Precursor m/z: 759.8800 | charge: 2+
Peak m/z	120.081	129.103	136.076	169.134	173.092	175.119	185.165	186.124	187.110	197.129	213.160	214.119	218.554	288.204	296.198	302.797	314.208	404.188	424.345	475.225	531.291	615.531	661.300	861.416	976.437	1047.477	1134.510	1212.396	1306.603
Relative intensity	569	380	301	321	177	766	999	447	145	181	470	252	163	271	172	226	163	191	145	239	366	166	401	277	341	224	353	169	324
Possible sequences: {"VITASADSIWANDR": 0.99}
Modifications: none
Elemental formula: C65H103N19O23
Theoretical neutral mass: 1517.7474 Da
Backbone bonds with an ion: 10 of 13
Neutral mass: 1517.745 Da
Order taken from the database: V1-I2, S8-I9, N12-D13
Annotation: 175.12 = y_1 +R | 404.19 = y_3 +ND | 475.23 = y_4 +A | 661.30 = y_5 +W | 861.42 = y_7 +SI | 976.44 = y_8 +D | 1047.48 = y_9 +A | 1134.51 = y_10 +S | 1306.60 = y_12 +TA | 213.16 = b_2 +VI | 314.21 = b_3 +T | 296.20 = b_3-H2O | 185.17 = a_2 | 173.09 = int(TA)

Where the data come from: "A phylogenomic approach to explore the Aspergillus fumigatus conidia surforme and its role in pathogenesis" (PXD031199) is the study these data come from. The sample: material: conidial surface peptides (trypsin shaving); medium: potato dextrose agar. Digestion protease: trypsin. Tandem mass spectra were obtained on Q Exactive HF.